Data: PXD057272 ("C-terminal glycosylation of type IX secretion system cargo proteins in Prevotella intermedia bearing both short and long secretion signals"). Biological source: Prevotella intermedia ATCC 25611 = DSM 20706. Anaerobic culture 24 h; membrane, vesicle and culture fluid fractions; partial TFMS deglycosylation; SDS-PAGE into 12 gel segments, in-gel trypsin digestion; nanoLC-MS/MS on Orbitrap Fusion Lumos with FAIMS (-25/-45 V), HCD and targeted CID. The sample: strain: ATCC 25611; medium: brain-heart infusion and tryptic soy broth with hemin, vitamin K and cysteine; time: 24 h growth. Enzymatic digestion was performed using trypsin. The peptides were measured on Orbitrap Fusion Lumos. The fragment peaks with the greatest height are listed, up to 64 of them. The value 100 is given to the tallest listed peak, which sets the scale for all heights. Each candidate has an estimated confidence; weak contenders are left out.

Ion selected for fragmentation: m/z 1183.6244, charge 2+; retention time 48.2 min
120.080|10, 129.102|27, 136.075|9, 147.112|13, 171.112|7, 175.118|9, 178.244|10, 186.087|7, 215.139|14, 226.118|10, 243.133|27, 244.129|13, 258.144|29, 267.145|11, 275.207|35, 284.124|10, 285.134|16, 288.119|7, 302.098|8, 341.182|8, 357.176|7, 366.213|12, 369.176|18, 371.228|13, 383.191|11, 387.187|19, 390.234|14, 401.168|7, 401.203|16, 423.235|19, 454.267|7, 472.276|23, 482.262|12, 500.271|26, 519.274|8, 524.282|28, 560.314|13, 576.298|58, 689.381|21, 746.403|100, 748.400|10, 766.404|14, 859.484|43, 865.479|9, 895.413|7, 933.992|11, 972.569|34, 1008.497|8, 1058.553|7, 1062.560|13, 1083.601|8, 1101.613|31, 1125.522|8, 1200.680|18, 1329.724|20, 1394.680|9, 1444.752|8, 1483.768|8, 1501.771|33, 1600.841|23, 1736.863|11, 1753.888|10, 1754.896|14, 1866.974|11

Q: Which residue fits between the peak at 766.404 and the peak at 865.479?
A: A gap of 99.075 fits valine (V), residue mass 99.068.

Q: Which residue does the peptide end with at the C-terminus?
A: Residue: lysine (K).

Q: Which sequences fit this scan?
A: IETGVIH[Oxidation]VGDEVELLGLGEDKK 0.90

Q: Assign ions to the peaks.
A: 129.102 (y1-H2O), 147.112 (y1), 171.112 (internal-LG), 215.139 (a2), 243.133 (b2), 244.129 (internal-DK), 258.144 (internal-TGV), 267.145 (internal-IH[Oxidation]), 275.207 (y2), 288.119 (internal-ETG), 302.098 (internal-GDE), 357.176 (internal-GLGE), 366.213 (internal-VIH[Oxidation]), 371.228 (internal-TGVI), 383.191 (b4-H2O), 387.187 (internal-ETGV), 390.234 (y3), 401.168 (internal-VGDE), 401.203 (b4), 423.235 (internal-GVIH[Oxidation]), 472.276 (a5), 482.262 (b5-H2O), 500.271 (b5), 519.274 (y4), 576.298 (y5), 689.381 (y6), 746.403 (y7), 748.400 (b7-H2O), 766.404 (b7), 859.484 (y8), 865.479 (b8), 933.992 (y17++), 972.569 (y9), 1062.560 (y20++), 1083.601 (y10-H2O), 1101.613 (y10), 1200.680 (y11), 1329.724 (y12), 1394.680 (b13), 1444.752 (y13), 1483.768 (y14-H2O), 1501.771 (y14), 1600.841 (y15), 1736.863 (y16-NH3), 1753.888 (y16), 1754.896 (y16 13C), 1866.974 (y17)